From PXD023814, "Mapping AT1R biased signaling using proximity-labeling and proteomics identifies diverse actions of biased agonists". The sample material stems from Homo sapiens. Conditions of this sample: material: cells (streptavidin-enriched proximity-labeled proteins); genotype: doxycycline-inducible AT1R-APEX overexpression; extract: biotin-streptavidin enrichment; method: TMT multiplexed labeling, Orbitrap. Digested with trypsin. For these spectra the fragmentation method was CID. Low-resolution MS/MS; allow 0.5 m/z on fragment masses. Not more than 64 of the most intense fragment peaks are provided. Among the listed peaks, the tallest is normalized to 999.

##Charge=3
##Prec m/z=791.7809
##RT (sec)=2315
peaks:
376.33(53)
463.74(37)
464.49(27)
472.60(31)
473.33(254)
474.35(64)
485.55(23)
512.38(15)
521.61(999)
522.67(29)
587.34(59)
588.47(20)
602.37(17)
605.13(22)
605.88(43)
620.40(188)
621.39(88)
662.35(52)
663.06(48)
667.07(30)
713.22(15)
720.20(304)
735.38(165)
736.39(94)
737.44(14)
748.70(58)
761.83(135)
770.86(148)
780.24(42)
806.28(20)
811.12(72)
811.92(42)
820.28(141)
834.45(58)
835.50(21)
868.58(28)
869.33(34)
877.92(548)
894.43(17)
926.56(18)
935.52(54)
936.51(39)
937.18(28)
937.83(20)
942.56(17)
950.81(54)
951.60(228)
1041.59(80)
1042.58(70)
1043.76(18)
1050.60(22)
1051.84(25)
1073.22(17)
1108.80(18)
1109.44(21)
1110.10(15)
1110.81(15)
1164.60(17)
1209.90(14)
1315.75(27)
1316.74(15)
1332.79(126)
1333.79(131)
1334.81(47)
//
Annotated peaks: 376.33 y1 +K[TMT6plex] | 473.33 y2 +P | 620.40 y3 +F | 735.38 y4 +D | 834.45 y5 +V | 935.52 y6 +T | 1050.60 y7 +D | 1164.60 y8 +N | 1332.79 y10 +PA | 667.07 y10^2+ | 587.34 b1 +[TMT6plex]-K[TMT6plex] | 926.56 b4 +PIE | 463.74 b4^2+ | 1041.59 b5 +D | 521.61 b5^2+ | 662.35 b8^2+ +PAN | 720.20 b9^2+ +D | 770.86 b10^2+ +T | 820.28 b11^2+ +V | 877.92 b12^2+ +D | 868.58 b12-18^2+ | 761.83 b10-18^2+ or b10-17^2+ | 474.35 y2 isotope | 588.47 b1 isotope | 621.39 y3 isotope | 736.39 y4 isotope | 835.50 y5 isotope | 936.51 y6 isotope | 1333.79 y10 isotope
Putative peptide: [TMT6plex]-K[TMT6plex]PIEDPANDTVDFPK[TMT6plex]
Conf.: secure
Calculated monoisotopic mass: 2372.3196 Da
Precursor error: +0.5 ppm
Explained intensity: 77%
Bond coverage: 11 of 14
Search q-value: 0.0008
From protein: Catenin delta-1 (CTNND1, O60716)
Species: Homo sapiens
Order taken from the database: P2-E4, P6-A7